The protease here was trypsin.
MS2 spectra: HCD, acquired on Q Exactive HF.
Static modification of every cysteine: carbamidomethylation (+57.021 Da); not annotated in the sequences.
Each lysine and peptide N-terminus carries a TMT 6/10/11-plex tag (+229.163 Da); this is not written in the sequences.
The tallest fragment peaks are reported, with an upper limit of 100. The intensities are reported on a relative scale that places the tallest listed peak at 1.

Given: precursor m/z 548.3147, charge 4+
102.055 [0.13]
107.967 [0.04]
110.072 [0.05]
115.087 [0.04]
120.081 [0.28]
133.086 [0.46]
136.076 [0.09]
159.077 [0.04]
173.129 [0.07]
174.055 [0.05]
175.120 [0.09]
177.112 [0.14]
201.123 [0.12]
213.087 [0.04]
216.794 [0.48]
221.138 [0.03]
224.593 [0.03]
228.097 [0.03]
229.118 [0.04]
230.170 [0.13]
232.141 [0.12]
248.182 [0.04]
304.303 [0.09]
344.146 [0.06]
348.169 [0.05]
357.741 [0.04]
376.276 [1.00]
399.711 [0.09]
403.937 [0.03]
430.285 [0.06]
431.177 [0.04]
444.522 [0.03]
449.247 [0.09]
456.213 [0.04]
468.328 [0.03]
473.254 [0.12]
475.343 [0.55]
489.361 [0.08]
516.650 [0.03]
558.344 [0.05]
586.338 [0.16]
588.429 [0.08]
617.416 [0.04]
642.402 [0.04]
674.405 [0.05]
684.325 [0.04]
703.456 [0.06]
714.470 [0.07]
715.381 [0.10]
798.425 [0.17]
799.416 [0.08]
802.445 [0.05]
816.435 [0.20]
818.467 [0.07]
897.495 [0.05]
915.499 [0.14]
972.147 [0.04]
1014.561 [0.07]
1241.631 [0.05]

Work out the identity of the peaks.
| m/z | ion |
|---|---|
| 376.276 | y1 +K |
| 475.343 | y2 +V |
| 588.429 | y3 +L |
| 703.456 | y4 +D |
| 818.467 | y5 +D |
| 473.254 | b2 +EN |
| 586.338 | b3 +I |
| 715.381 | b4 +E |
| 816.435 | b5 +T |
| 915.499 | b6 +V |
| 1014.561 | b7 +V |
| 798.425 | b5-H2O |
| 799.416 | b5-NH3 |
| 897.495 | b6-H2O |
| 558.344 | a3 |
| 159.077 | int TG |
| 173.129 | int TV-CO |
| 201.123 | int TV |
| 229.118 | int LD |
| 344.146 | int LDD |
| 431.177 | int SLDD |
| 102.055 | Imm-E |
| 230.170 | whole tag |

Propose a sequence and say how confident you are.
ENIETVVTGSLDDLVK
Reliability: near certain, 99%

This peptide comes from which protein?
Superkiller complex protein 8 (Skic8, Q4V7A0), residues 30 to 45.

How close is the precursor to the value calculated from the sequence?
The calculated m/z equals 548.3122; accordingly, the error equals +4.6 ppm.

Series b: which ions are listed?
b2, b3, b4, b5, b6 and b7.

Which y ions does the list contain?
y1, y2, y3, y4 and y5.